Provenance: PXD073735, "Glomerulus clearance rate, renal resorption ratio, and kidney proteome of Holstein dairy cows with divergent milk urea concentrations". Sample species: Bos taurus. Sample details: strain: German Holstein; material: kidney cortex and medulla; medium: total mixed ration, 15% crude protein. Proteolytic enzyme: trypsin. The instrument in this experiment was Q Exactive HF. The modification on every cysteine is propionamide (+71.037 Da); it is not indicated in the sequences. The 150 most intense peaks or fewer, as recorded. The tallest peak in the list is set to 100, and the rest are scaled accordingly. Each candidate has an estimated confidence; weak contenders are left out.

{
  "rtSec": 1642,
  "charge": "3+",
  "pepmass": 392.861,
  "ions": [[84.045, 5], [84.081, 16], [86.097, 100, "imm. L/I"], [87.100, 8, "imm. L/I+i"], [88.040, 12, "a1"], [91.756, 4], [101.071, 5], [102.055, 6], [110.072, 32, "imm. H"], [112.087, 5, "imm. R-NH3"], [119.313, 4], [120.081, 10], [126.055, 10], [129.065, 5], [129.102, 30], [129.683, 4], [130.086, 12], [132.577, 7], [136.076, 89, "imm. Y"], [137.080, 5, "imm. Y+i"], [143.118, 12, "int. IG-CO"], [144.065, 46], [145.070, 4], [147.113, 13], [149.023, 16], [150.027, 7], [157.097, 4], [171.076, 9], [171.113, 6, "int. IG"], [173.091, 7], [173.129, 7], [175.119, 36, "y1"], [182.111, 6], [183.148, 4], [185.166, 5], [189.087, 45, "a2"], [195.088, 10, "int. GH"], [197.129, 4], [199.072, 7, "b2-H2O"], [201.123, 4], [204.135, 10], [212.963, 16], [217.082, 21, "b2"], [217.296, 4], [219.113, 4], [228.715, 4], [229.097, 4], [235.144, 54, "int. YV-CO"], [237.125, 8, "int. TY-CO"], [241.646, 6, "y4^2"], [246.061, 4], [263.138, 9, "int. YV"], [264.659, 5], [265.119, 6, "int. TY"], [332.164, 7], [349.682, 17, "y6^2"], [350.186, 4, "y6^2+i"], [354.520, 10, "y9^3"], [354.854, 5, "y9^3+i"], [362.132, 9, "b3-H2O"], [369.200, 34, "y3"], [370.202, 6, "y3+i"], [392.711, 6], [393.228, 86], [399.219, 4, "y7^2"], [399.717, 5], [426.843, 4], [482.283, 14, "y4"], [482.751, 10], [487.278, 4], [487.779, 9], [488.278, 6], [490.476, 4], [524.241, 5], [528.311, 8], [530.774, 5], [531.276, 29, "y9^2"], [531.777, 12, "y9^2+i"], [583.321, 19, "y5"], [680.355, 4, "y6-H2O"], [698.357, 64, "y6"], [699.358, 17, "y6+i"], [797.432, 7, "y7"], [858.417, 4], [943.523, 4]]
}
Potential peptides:
1. DTYVN[+0.9840]TIGHR: 99%
Modified residues: deamidation on N5 | Formula: C50H77N15O18 | Backbone bonds with an ion: 8 of 9 | Neutral mass: 1175.561 Da | Order taken from the database: G8-H9